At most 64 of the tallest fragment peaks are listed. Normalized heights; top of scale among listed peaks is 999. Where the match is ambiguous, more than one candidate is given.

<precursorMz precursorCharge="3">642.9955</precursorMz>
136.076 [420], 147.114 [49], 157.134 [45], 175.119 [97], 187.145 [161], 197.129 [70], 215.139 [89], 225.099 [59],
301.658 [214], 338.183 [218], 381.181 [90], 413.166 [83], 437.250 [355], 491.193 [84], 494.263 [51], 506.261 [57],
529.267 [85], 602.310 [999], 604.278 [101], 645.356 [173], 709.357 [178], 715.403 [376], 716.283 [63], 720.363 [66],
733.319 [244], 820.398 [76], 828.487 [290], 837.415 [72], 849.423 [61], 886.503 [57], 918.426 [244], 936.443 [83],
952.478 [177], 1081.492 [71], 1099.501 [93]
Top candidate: SHLVPGEESYILPC[Carbamidomethyl]LGR
Match confidence: near certain, 99%
PTMs: carbamidomethylation on C14 | Molecular formula: C85H135N23O26S | Calculated mass: 1925.9669 Da | Backbone bonds with an ion: 10 of 16 | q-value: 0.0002
Identified fragments:
136.076 [420] <imm. Y>, 147.114 [49] <unknown>, 157.134 [45] <unknown>, 175.119 [97] <y1>, 187.145 [161] <unknown>, 197.129 [70] <internal-VP>, 215.139 [89] <unknown>, 225.099 [59] <b2>,
301.658 [214] <y5^2>, 338.183 [218] <b3>, 381.181 [90] <unknown>, 413.166 [83] <internal-PGEE>, 437.250 [355] <b4>, 491.193 [84] <unknown>, 494.263 [51] <unknown>, 506.261 [57] <unknown>,
529.267 [85] <unknown>, 602.310 [999] <y5>, 604.278 [101] <unknown>, 645.356 [173] <unknown>, 709.357 [178] <unknown>, 715.403 [376] <y6>, 716.283 [63] <unknown>, 720.363 [66] <b7>,
733.319 [244] <unknown>, 820.398 [76] <unknown>, 828.487 [290] <y7>, 837.415 [72] <unknown>, 849.423 [61] <b8>, 886.503 [57] <unknown>, 918.426 [244] <b9-H2O>, 936.443 [83] <b9>,
952.478 [177] <unknown>, 1081.492 [71] <b10-H2O>, 1099.501 [93] <b10>
Probable second peptide in the scan: TM[Oxidation]QNLEIELQSQLSM[Oxidation]K [z=3] - y1 147.114, y3 381.181, b4 491.193, y4 494.263, b5 604.278, y6 709.357, b6 733.319, y7 837.415

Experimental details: The sample: organism: biofilm bacterial community (Sphingomonas, Caulobacter, Acidovorax); material: biofilm scraped from pool wall; setting: storage pool for radioactive materials in a nuclear facility. Proteins were proteolysed with trypsin. Instrument: Q Exactive HF.